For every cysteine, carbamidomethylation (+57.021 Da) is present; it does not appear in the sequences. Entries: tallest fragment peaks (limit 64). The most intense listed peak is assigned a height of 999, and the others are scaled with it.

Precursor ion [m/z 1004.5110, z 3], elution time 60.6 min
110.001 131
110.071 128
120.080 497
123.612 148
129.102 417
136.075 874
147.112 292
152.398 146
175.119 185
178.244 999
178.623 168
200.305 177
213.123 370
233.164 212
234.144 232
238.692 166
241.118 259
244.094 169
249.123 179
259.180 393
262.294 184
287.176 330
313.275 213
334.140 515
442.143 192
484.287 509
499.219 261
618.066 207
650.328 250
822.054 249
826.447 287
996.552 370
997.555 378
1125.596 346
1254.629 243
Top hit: STYFVEEDKILTALFEEGLDNLHISK
How sure: strong, 90%
Share of listed intensity explained: 50%
Observed mass: 3010.511 Da
Residues the ladder does not order: S1-F4, V5-F15, G18-L19, D20-L22, H23-I24
Assignments: 147.112: y1+, 234.144: y2+, 484.287: y4+, 826.447: y7+, 996.552: y9+, 1125.596: y10+, 1254.629: y11+, 499.219: b4+, 129.102: y1-H2O+, 334.140: b3-H2O+, 110.071: immonium H, 120.080: immonium F, 136.075: immonium Y, 997.555: y9+ 13C

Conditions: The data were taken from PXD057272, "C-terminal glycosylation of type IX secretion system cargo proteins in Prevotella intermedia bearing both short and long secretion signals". Sample species: Prevotella intermedia ATCC 25611 = DSM 20706. Recorded for this sample: strain: ATCC 25611; medium: brain-heart infusion and tryptic soy broth with hemin, vitamin K and cysteine; time: 24 h growth. Cleavage enzyme: trypsin. The mass spectrometer was Orbitrap Fusion Lumos.